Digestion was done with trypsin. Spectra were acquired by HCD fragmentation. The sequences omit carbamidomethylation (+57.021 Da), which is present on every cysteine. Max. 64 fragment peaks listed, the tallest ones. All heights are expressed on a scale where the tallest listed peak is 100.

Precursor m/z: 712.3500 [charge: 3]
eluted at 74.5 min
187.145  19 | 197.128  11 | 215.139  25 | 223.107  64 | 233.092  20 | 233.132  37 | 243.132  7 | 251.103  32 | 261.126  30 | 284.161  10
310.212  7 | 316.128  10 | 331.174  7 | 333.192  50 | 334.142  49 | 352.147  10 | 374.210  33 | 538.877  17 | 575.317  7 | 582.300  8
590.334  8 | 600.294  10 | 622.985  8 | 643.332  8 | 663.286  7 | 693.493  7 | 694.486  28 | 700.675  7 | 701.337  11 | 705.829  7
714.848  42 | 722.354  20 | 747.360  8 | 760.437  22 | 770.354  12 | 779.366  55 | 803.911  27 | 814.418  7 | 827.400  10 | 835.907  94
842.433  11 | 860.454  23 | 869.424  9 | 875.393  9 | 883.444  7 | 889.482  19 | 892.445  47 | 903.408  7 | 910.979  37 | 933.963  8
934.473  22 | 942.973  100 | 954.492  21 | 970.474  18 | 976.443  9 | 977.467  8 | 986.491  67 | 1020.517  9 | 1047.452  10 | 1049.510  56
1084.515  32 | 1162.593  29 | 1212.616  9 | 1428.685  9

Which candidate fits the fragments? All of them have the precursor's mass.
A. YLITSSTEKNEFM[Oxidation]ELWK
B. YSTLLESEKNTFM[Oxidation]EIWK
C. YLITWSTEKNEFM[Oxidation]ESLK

YSTLLESEKNTFM[Oxidation]EIWK, labeled B. Match counts for b and y ions: 6 for A, 16 for B and 1 for C.

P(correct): 0.99
Assigned peaks: 187.15: int. TL-CO, 197.13: int. TL-H2O, 215.14: int. TL, 223.11: a2, 233.09: b2-H2O, 243.13: int. LE, 251.10: b2, 333.19: y2, 334.14: b3-H2O, 352.15: b3, 575.32: y4, 714.85: y11 2+, 722.35: y5, 770.35: y12-H2O 2+, 779.37: y12 2+, 803.91: y13-CH4SO 2+, 827.40: y13-NH3 2+, 835.91: y13 2+, 860.45: y14-CH4SO 2+, 869.42: y6, 883.44: y14-H2O 2+, 892.45: y14 2+, 910.98: y15-CH4SO 2+, 933.96: y15-H2O 2+, 942.97: y15 2+, 954.49: y16-CH4SO 2+, 970.47: y7, 986.49: y16 2+, 1020.52: y8-CH4SO, 1084.52: y8, 1212.62: y9, 1428.69: y11